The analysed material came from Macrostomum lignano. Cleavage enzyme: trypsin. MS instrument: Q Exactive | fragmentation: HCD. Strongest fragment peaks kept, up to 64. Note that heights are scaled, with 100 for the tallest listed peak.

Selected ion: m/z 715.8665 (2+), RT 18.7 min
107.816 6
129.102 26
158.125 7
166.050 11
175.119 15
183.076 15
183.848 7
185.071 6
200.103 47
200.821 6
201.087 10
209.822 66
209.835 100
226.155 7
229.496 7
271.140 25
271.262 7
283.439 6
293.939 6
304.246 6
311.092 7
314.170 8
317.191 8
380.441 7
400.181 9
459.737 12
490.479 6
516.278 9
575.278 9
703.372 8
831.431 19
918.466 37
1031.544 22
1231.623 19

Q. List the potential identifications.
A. AQAELSGAKEEAAR (near certain, 99%)

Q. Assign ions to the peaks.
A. 175.119 = y1+ | 317.191 = y3+ | 575.278 = y5+ | 703.372 = y6+ | 831.431 = y8+ | 918.466 = y9+ | 459.737 = y9++ | 1031.544 = y10+ | 516.278 = y10++ | 1231.623 = y12+ | 200.103 = b2+ | 271.140 = b3+ | 400.181 = b4+ | 183.076 = b2-NH3+ | 201.087 = int. AE | 314.170 = int. AEL

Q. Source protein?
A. Uncharacterized protein (BOX15_Mlig032047g1, A0A267GWA8), residues 699 to 712 (other genes whose proteins hold it: 1).